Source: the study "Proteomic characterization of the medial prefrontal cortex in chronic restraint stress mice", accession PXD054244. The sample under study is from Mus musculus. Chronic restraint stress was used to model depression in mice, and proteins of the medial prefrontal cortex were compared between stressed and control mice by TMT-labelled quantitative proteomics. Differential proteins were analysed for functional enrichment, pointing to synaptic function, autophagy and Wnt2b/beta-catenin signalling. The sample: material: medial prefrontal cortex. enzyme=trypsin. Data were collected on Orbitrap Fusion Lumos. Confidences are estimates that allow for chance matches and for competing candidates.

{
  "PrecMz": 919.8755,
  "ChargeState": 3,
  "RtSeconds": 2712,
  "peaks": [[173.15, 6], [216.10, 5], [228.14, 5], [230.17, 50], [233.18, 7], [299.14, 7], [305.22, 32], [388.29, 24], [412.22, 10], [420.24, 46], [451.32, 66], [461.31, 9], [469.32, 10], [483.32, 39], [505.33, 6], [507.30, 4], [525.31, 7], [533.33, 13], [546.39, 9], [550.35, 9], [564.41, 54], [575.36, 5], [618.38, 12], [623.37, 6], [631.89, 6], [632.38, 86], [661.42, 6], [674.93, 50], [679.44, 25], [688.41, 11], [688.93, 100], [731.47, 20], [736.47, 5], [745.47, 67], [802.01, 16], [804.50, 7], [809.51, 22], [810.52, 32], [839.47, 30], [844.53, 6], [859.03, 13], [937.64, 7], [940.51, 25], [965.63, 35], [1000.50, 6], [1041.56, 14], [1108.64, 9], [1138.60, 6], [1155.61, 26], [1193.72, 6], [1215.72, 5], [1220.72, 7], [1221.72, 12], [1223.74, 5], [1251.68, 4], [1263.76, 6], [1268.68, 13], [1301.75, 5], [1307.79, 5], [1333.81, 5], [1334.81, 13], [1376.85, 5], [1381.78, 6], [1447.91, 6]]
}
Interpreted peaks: 451.32: y1; 564.41: y2; 679.44: y3; 839.47: y4; 940.51: y5; 1041.56: y6; 1155.61: y7; 1268.68: y8; 1381.78: y9; 420.24: b1; 533.33: b2; 965.63: b3; 483.32: b3²⁺; 575.36: b5²⁺; 1263.76: b6; 632.38: b6²⁺; 1376.85: b7; 688.93: b7²⁺; 745.47: b8²⁺; 802.01: b9²⁺; 859.03: b10²⁺; 546.39: y2-H2O; 661.42: y3-H2O; 623.37: b6-H2O²⁺; 736.47: b8-H2O²⁺; 505.33: a2; 937.64: a3; 216.10: NT internal; 228.14: NL internal; 299.14: PSN internal; 412.22: PSNL internal; 525.31: PSNLL internal; 305.22: cleaved tag
Peptide call: (+304.21)-DLK(+304.21)PSNLLLNTTC(+57.02)DLK(+304.21)
Certainty: weak, 50%
Runners-up: (+304.21)-DLK(+304.21)PSNLLINTTC(+57.02)DLK(+304.21) (weak, 50%)